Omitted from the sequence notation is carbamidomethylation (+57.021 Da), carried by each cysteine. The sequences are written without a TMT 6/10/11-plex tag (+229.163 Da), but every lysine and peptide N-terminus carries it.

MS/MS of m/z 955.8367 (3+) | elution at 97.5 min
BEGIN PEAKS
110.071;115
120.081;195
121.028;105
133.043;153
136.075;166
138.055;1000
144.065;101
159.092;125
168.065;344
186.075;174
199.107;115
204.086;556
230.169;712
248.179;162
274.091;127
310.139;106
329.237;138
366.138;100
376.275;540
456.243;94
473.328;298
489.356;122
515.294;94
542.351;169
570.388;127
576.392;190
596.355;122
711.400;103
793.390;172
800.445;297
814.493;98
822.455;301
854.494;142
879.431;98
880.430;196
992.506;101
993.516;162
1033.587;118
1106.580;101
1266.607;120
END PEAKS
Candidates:
- EATFN[Deamidated]SLLCPPDTGVSEQLSLK [0.85]
Precursor error: -0.0 ppm | Intensity explained: 37% | Bond coverage: 8 of 21 | Organism: Felis catus | Order taken from the database: E1-N5, P10-L19
Peaks accounted for: y1 +K = 376.275, y2 +L = 489.356, y3 +S = 576.392, y13^2+ = 800.445, b5 = 793.390, b6 +S = 880.430, b7 +L = 993.516, b8 +L = 1106.580, b9 +C = 1266.607, PPD internal = 310.139, imm F = 120.081, imm C(cam) = 133.043, cleaved tag = 230.169

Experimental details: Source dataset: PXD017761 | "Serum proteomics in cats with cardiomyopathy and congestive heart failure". Sample source (organism): Felis catus. The sample: material: serum. Digestion of the proteins employed trypsin. Run on Q Exactive.